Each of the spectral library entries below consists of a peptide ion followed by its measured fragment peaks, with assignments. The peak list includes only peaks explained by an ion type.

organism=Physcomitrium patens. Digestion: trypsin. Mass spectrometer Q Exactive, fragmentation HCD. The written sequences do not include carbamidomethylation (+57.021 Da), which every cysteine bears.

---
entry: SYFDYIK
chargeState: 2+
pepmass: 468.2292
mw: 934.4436
peakList:
  - [120.0805, 267, "immonium F"]
  - [129.1020, 111, "y1-H2O"]
  - [136.0758, 406, "immonium Y"]
  - [147.1134, 106, "y1"]
  - [223.1075, 1000, "a2"]
  - [251.1016, 90, "b2"]
  - [260.1962, 72, "y2"]
  - [423.2618, 105, "y3"]
  - [426.1638, 176, "internal YFD"]
  - [538.2814, 93, "y4"]
  - [685.3583, 332, "y5"]
Confidence: high

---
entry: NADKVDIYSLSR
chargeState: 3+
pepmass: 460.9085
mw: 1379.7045
peakList:
  - [136.0756, 1000, "immonium Y"]
  - [158.0917, 141, "a2"]
  - [175.1188, 242, "y1"]
  - [262.1499, 121, "y2"]
  - [375.2346, 154, "y3"]
  - [625.3328, 173, "y5"]
  - [643.3096, 128, "b6"]
  - [756.3826, 124, "b7"]
  - [853.4327, 146, "y7"]
Confidence: high

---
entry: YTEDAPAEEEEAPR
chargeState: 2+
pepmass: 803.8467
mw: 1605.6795
peakList:
  - [136.0754, 237, "immonium Y"]
  - [237.1222, 128, "a2"]
  - [247.1075, 162, "b2-H2O"]
  - [265.1169, 114, "b2"]
  - [272.1709, 68, "y2"]
  - [343.2081, 75, "y3"]
  - [346.1229, 125, "internal TED"]
  - [417.1591, 105, "internal TEDA"]
  - [509.1885, 46, "b4"]
  - [514.2397, 117, "y9++"]
  - [562.2155, 81, "b5-H2O"]
  - [601.2908, 72, "y5"]
  - [730.3315, 77, "y6"]
  - [859.3867, 89, "y7"]
  - [930.4069, 82, "y8"]
  - [1027.4702, 1000, "y9"]
  - [1098.4995, 132, "y10"]
  - [1213.5210, 155, "y11"]
  - [1342.5768, 81, "y12"]
Confidence: high